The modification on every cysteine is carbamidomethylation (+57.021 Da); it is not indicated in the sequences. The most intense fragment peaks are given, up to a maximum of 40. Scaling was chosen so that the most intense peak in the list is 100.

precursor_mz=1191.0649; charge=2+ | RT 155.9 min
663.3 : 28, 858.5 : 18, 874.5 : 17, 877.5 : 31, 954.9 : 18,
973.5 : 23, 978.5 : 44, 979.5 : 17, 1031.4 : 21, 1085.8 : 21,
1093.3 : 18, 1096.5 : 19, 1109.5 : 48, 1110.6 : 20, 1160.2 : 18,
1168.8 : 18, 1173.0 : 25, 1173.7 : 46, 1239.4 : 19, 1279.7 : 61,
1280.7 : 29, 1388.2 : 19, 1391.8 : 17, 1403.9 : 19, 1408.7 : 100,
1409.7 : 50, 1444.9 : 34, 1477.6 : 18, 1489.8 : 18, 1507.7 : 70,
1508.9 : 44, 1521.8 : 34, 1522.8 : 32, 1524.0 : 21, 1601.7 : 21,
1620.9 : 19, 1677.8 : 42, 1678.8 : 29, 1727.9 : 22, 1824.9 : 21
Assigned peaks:
663.3	y6
877.5	y8
978.5	y9
1109.5	y10
1279.7	y12
1408.7	y13
1507.7	y14
1620.9	y15
1677.8	y16
1824.9	y17
874.5	b8
973.5	b9
1489.8	y14-H2O
979.5	y9 13C
1110.6	y10 13C
1280.7	y12 13C
1409.7	y13 13C
1508.9	y14 13C
1678.8	y16 13C
Leading candidate: VLNDDFGLVEGLMTTIHAYTGD
Probability correct: 99%
Also possible: none found
Molecular formula: C105H161N25O36S
Calculated mass: 2380.1257 Da
Mass error: -4.4 ppm
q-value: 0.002
Termini: one end was not made by the enzyme

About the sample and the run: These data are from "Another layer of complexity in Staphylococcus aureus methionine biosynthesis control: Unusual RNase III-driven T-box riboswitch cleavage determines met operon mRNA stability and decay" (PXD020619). Organism of origin: Staphylococcus aureus subsp. aureus str. Newman. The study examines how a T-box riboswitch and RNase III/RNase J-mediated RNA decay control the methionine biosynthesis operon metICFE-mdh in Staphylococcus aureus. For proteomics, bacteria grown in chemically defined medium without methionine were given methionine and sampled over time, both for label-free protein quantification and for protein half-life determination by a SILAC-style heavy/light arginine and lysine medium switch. Recorded for this sample: strain: Newman; material: cells; medium: chemically defined medium without methionine; treatment: methionine addition after methionine deprivation; dose: 10 mM methionine; time: 240 min after methionine addition; method: Orbitrap Elite, label-free. The digest was prepared with trypsin. The technique used to fragment the peptides was CID. The fragment scans are low resolution (about ±0.5 m/z).